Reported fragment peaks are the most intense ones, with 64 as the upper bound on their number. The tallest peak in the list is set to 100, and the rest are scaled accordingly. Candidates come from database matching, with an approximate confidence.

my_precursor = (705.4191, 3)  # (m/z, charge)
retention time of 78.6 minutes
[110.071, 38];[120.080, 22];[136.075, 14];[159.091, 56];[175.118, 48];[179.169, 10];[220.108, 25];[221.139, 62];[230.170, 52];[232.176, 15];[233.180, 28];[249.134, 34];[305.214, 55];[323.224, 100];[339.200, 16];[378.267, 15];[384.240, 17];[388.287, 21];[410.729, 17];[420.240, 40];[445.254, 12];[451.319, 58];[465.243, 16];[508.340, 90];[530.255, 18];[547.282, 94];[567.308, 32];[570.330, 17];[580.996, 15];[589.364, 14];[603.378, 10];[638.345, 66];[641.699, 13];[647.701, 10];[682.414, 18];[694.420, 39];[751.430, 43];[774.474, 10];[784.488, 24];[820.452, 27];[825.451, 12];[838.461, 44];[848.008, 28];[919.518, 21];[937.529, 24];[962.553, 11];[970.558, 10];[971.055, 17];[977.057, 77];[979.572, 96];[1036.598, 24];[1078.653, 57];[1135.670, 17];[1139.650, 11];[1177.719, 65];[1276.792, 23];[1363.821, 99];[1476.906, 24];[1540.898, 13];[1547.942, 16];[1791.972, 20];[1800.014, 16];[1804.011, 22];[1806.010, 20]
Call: (tmtpro)-DFAISVVVK(tmtpro)PSSTR
Probability correct: 99%
Formula: C83[13C]14H162N20[15N]4O27 | Theoretical neutral mass: 2113.2392 Da | Precursor mass error: -1.8 ppm | Share of listed intensity explained: 46% | Bonds covered: 10 of 13 | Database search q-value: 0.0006 | Species: Homo sapiens | Observed mass: 2113.235 Da | Order not fixed by the main ion series: P10-T13
Fragment matches: Imm-F at 120.080 | y1 at 175.118 | tag ion at 305.214 | b1 at 420.240 | y5-NH3 at 530.255 | y5 at 547.282 | b2 at 567.308 | y8^2 at 589.364 | b3 at 638.345 | y10^2 at 682.414 | b4 at 751.430 | y12^2 at 774.474 | b9^2 at 784.488 | b5-H2O at 820.452 | b5 at 838.461 | y13^2 at 848.008 | b6-H2O at 919.518 | b6 at 937.529 | y6-NH3 at 962.553 | b7 at 1036.598 | y7 at 1078.653 | b8 at 1135.670 | y8 at 1177.719 | y9 at 1276.792 | y10 at 1363.821 | y11 at 1476.906 | y12 at 1547.942

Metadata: The material is from Homo sapiens. The enzyme used for digestion was trypsin. Instrument = Orbitrap Exploris 480; fragmentation = HCD.